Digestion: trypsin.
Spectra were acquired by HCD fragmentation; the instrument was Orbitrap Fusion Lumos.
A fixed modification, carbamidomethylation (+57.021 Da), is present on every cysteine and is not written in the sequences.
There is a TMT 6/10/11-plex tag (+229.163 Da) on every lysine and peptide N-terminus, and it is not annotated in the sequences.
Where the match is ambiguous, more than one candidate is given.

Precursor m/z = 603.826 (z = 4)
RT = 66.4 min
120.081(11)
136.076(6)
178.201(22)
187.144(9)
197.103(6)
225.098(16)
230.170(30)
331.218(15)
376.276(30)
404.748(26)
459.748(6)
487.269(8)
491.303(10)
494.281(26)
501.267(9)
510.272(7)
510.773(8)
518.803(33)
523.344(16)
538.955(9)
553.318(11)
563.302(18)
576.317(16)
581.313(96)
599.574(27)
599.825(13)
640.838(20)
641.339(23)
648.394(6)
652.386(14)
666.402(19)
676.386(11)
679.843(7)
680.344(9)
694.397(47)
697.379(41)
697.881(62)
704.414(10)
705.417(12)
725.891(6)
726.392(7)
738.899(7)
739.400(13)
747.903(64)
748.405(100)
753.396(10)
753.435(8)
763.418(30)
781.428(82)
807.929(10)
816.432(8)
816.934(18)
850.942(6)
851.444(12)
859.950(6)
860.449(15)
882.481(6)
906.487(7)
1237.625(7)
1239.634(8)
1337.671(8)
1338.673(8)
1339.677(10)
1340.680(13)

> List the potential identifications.
TYSISHTLEDLDREFK, 99%

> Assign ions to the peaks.
376.28 y1; 523.34 y2; 652.39 y3; 404.75 y4(2+); 518.80 y6(2+); 576.32 y7(2+); 640.84 y8(2+); 697.38 y9(2+); 747.90 y10(2+); 816.43 y11(2+); 859.95 y12(2+); 331.22 b1; 494.28 b2; 581.31 b3; 694.40 b4; 781.43 b5; 459.75 b6(2+); 510.27 b7(2+); 906.49 y5-NH3; 738.90 y10-H2O(2+); 850.94 y12-H2O(2+); 851.44 y12-NH3(2+); 563.30 b3-H2O; 676.39 b4-H2O; 763.42 b5-H2O; 501.27 b7-H2O(2+); 679.84 b10-H2O(2+); 553.32 a3; 666.40 a4; 753.44 a5; 599.57 parent-NH3(4+); 197.10 int(SH-CO); 225.10 int(SH); 120.08 immonium F; 136.08 immonium Y; 230.17 tag ion; 510.77 b7(2+) 13C; 599.83 parent-NH3(4+) 13C; 641.34 y8(2+) 13C; 680.34 b10-H2O(2+) 13C; 697.88 y9(2+) 13C; 739.40 y10-H2O(2+) 13C; 748.41 y10(2+) 13C

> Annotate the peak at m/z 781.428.
The m/z 781.428 peak is b5, meaning the first 5 residues (TYSIS), charge 1+.

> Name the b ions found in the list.
b1, b2, b3, b4, b5, b6 and b7.